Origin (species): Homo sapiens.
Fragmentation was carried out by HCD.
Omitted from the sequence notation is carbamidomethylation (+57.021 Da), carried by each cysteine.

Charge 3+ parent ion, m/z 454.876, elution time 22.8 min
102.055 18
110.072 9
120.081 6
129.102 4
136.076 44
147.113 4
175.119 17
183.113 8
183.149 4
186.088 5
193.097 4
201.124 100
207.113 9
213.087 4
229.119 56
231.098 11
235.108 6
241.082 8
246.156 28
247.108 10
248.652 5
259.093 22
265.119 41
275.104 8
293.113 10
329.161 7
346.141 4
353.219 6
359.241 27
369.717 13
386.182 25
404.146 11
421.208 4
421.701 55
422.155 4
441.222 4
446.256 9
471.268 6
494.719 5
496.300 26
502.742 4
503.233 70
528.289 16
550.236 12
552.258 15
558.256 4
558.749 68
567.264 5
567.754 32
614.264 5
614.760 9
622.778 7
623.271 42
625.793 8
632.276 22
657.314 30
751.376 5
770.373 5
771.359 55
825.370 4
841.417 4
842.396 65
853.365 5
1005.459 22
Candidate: VEEYAN[Deamidated]CHLAR (firm, 99%)
Mods: deamidation on N6 | Chemical formula: C57H87N17O20S | Calculated mass: 1361.6034 Da | Intensity explained: 80% | Cleavages seen: 9 of 10 | Species: Homo sapiens | Measured neutral mass: 1361.606 Da | Order taken from the database: N6-C7
Peak identities: 102.055 Imm-E, 110.072 Imm-H, 136.076 Imm-Y, 175.119 y1, 201.124 a2, 207.113 YA-CO internal, 229.119 b2, 231.098 EE-CO internal, 235.108 YA internal, 241.082 EE-H2O internal, 246.156 y2, 248.652 y4²⁺, 259.093 EE internal, 265.119 EY-CO internal, 275.104 EY-H2O internal, 293.113 EY internal, 359.241 y3, 386.182 y6²⁺, 404.146 EEY-H2O internal, 421.701 y7²⁺, 422.155 EEY internal, 494.719 y8-NH3²⁺, 496.300 y4, 503.233 y8²⁺, 558.749 y9-H2O²⁺, 567.754 y9²⁺, 623.271 y10-H2O²⁺, 632.276 y10²⁺, 771.359 y6, 825.370 y7-NH3, 842.396 y7, 1005.459 y8